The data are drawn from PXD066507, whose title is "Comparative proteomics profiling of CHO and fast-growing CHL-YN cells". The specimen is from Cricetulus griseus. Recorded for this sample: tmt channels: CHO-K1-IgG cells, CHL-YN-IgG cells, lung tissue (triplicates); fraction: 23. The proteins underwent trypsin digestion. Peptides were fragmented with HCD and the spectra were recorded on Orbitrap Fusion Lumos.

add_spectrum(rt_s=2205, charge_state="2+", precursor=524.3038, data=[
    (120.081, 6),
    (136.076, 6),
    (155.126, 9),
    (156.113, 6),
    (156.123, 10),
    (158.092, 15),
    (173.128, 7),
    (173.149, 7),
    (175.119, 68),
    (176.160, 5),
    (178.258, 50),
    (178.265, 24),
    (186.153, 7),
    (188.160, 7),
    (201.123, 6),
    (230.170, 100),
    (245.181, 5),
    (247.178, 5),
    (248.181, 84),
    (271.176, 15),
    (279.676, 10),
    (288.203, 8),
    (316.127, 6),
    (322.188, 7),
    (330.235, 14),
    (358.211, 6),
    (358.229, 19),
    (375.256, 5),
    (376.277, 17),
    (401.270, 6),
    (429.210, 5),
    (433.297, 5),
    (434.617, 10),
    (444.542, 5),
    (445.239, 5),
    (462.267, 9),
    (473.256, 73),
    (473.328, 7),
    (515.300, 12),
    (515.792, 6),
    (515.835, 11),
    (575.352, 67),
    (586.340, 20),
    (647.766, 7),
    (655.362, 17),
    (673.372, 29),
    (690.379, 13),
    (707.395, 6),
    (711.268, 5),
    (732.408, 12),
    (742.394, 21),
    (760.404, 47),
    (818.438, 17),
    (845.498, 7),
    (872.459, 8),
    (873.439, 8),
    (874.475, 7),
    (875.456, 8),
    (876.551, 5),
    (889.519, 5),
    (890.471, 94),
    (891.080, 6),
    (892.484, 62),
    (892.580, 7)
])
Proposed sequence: [TMT6plex]-QDISSLR, probability 50%; [TMT6plex]-QDLSSLR, probability 50%
Neutral mass: 1046.593 Da
What each peak is (top candidate): y1-17 at 158.092, y1 at 175.119, tag ion at 230.170, y2-17 at 271.176, y2 at 288.203, a1 at 330.235, y3-17 at 358.211, b1 at 358.229, y4-17 at 445.239, y4 at 462.267, b2 at 473.256, precursor-18(2+) at 515.300, precursor-17(2+) at 515.792, y5 at 575.352, b3 at 586.340, b4-18 at 655.362, b4 at 673.372, y6 at 690.379, a5 at 732.408, b5-18 at 742.394, b5 at 760.404